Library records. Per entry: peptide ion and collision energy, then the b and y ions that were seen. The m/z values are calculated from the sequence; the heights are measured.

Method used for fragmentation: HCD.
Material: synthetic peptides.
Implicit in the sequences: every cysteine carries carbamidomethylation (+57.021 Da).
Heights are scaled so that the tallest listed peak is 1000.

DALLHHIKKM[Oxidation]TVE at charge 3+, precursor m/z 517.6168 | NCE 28
148.0604 | 460 = y1; 187.0713 | 540 = b2; 247.1288 | 60 = y2; 300.1554 | 330 = b3; 344.1823 | 20 = b6²⁺; 376.2046 | 20 = y6²⁺; 400.7243 | 10 = b7²⁺; 413.2395 | 30 = b4; 432.7466 | 70 = y7²⁺; 464.7718 | 30 = b8²⁺
495.2119 | 10 = y4; 501.2761 | 240 = y8²⁺; 528.8193 | 20 = b9²⁺; 550.2984 | 50 = b5; 569.8055 | 630 = y9²⁺; 602.3370 | 20 = b10²⁺; 623.3069 | 40 = y5; 626.3475 | 930 = y10²⁺; 652.8608 | 60 = b11²⁺; 682.8896 | 1000 = y11²⁺
687.3573 | 80 = b6; 702.3950 | 210 = b12²⁺; 718.4081 | 50 = y12²⁺; 751.4019 | 60 = y6; 800.4413 | 30 = b7; 864.4859 | 40 = y7; 1001.5448 | 70 = y8

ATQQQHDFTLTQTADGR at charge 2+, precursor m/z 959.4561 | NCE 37
173.0921 | 70 = b2; 175.1190 | 90 = y1; 232.1404 | 1000 = y2; 301.1506 | 80 = b3; 347.1674 | 90 = y3; 418.2045 | 70 = y4; 429.2092 | 110 = b4; 519.2521 | 120 = y5; 557.2678 | 40 = b5; 647.3107 | 100 = y6
681.3259 | 50 = y12²⁺; 694.3267 | 40 = b6; 748.3584 | 240 = y7; 809.3536 | 100 = b7; 861.4424 | 160 = y8; 956.4221 | 30 = b8; 962.4902 | 220 = y9; 1057.4697 | 20 = b9; 1109.5586 | 360 = y10; 1170.5538 | 10 = b10
1224.5854 | 330 = y11; 1361.6444 | 230 = y12; 1489.7030 | 40 = y13; 1617.7616 | 20 = y14

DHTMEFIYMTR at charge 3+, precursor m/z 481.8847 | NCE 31
175.1190 | 140 = y1; 253.0931 | 160 = b2; 276.1666 | 140 = y2; 285.6389 | 40 = y4²⁺; 354.1408 | 130 = b3; 407.2071 | 390 = y3; 485.1813 | 70 = b4; 570.2704 | 1000 = y4; 614.2239 | 380 = b5; 683.3545 | 120 = y5
761.2923 | 290 = b6; 830.4229 | 20 = y6; 874.3763 | 40 = b7

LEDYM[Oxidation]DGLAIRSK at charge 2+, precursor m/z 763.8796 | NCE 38
147.1128 | 200 = y1; 234.1448 | 60 = y2; 243.1339 | 360 = b2; 358.1609 | 510 = b3; 390.2459 | 230 = y3; 503.3300 | 170 = y4; 574.3671 | 450 = y5; 687.4512 | 130 = y6; 744.4727 | 1000 = y7; 859.4996 | 520 = y8
1006.5350 | 120 = y9; 1284.6252 | 60 = y11

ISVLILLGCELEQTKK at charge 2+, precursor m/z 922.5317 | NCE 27
147.1128 | 80 = y1; 275.2078 | 50 = y2; 300.1918 | 200 = b3; 376.2554 | 50 = y3; 413.2758 | 420 = b4; 504.3140 | 140 = y4; 526.3599 | 410 = b5; 633.3566 | 80 = y5; 639.4440 | 310 = b6; 659.8554 | 100 = y11²⁺
716.3974 | 120 = y12²⁺; 752.5280 | 120 = b7; 772.9395 | 110 = y13²⁺; 809.5495 | 40 = b8; 822.4737 | 120 = y14²⁺; 865.9897 | 70 = y15²⁺; 1035.5139 | 210 = y8; 1092.5354 | 1000 = y9; 1205.6195 | 680 = y10; 1318.7035 | 590 = y11
1431.7876 | 210 = y12; 1697.9506 | 40 = b15

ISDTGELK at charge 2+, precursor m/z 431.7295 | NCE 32
147.1128 | 80 = y1; 201.1234 | 110 = b2; 260.1969 | 290 = y2; 389.2395 | 30 = y3; 446.2609 | 110 = y4; 547.3086 | 360 = y5; 603.2620 | 40 = b6; 662.3356 | 320 = y6; 749.3676 | 1000 = y7

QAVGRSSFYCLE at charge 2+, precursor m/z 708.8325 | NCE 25
148.0604 | 300 = y1; 200.1030 | 240 = b2; 261.1445 | 840 = y2; 299.1714 | 150 = b3; 421.1751 | 650 = y3; 498.7485 | 150 = b9²⁺; 512.2939 | 50 = b5; 578.7639 | 900 = b10²⁺; 584.2385 | 210 = y4; 599.3260 | 40 = b6
609.2846 | 60 = y10²⁺; 635.3058 | 260 = b11²⁺; 686.3580 | 120 = b7; 833.4265 | 410 = b8; 996.4897 | 1000 = b9; 1061.4720 | 40 = y8; 1118.4935 | 440 = y9; 1156.5204 | 740 = b10; 1217.5619 | 440 = y10; 1269.6045 | 100 = b11
1288.5990 | 70 = y11

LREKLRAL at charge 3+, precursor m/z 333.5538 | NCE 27
132.1019 | 60 = y1; 203.1390 | 20 = y2; 236.6657 | 30 = y4²⁺; 264.1686 | 40 = b4²⁺; 270.1924 | 120 = b2; 300.7132 | 50 = y5²⁺; 320.7107 | 50 = b5²⁺; 359.2401 | 340 = y3; 398.7612 | 100 = b6²⁺; 399.2350 | 100 = b3
434.2798 | 40 = b7²⁺; 443.2851 | 1000 = y7²⁺; 472.3242 | 620 = y4; 527.3300 | 160 = b4; 600.4191 | 30 = y5; 729.4617 | 20 = y6

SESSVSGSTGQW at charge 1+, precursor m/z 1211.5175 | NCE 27
205.0972 | 20 = y1; 217.0819 | 70 = b2; 304.1139 | 80 = b3; 333.1557 | 220 = y2; 390.1772 | 140 = y3; 391.1460 | 70 = b4; 490.2144 | 160 = b5; 491.2249 | 230 = y4; 577.2464 | 120 = b6; 578.2569 | 200 = y5
634.2679 | 110 = b7; 635.2784 | 430 = y6; 721.2999 | 140 = b8; 722.3104 | 1000 = y7; 821.3788 | 160 = y8; 822.3476 | 100 = b9; 879.3690 | 110 = b10; 908.4108 | 100 = y9; 995.4429 | 130 = y10; 1007.4276 | 330 = b11

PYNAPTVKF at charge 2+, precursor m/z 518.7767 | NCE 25
166.0863 | 130 = y1; 261.1234 | 470 = b2; 294.1812 | 390 = y2; 375.1663 | 340 = b3; 393.2496 | 50 = y3; 436.2372 | 60 = b8²⁺; 446.2034 | 450 = b4; 470.2504 | 30 = y8²⁺; 494.2973 | 30 = y4; 543.2562 | 30 = b5
591.3501 | 490 = y5; 644.3038 | 120 = b6; 662.3872 | 250 = y6; 743.3723 | 430 = b7; 776.4301 | 1000 = y7; 871.4672 | 70 = b8; 939.4935 | 470 = y8

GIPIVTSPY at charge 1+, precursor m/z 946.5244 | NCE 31
171.1128 | 80 = b2; 182.0812 | 50 = y1; 268.1656 | 390 = b3; 279.1339 | 1000 = y2; 366.1660 | 320 = y3; 381.2496 | 250 = b4; 467.2137 | 30 = y4; 566.2820 | 50 = y5; 581.3657 | 130 = b6; 668.3978 | 110 = b7
776.4189 | 190 = y7

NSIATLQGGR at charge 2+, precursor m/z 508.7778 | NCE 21
202.0822 | 240 = b2; 232.1404 | 10 = y2; 289.1619 | 120 = y3; 315.1663 | 430 = b3; 386.2034 | 150 = b4; 408.2403 | 130 = y8²⁺; 417.2205 | 170 = y4; 451.7563 | 40 = y9²⁺; 487.2511 | 30 = b5; 530.3045 | 140 = y5
600.3351 | 30 = b6; 631.3522 | 360 = y6; 702.3893 | 1000 = y7; 728.3937 | 30 = b7; 815.4734 | 250 = y8

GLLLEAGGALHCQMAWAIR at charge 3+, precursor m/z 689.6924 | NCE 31
171.1128 | 320 = b2; 175.1190 | 370 = y1; 284.1969 | 780 = b3; 288.2030 | 50 = y2; 359.2401 | 100 = y3; 397.2809 | 40 = b4; 545.3195 | 140 = y4; 586.7762 | 340 = y9²⁺; 616.3566 | 130 = y5; 643.3182 | 110 = y10²⁺
678.8368 | 40 = y11²⁺; 707.3475 | 130 = y12²⁺; 735.8583 | 620 = y13²⁺; 747.3970 | 100 = y6; 771.3768 | 1000 = y14²⁺; 835.8981 | 900 = y15²⁺; 875.4556 | 180 = y7; 890.4371 | 110 = b17²⁺; 892.4402 | 530 = y16²⁺; 948.9822 | 120 = y17²⁺
1035.4863 | 390 = y8; 1172.5452 | 220 = y9; 1285.6293 | 90 = y10

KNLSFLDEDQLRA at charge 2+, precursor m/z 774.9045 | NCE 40
243.1452 | 250 = b2; 246.1561 | 113 = y2; 356.2292 | 125 = b3; 359.2401 | 125 = y3; 443.2613 | 38 = b4; 487.2987 | 1000 = y4; 590.3297 | 25 = b5; 602.3256 | 225 = y5; 731.3682 | 625 = y6; 846.3952 | 300 = y7
959.4792 | 288 = y8; 1106.5476 | 263 = y9; 1193.5797 | 363 = y10; 1306.6637 | 150 = y11; 1420.7067 | 100 = y12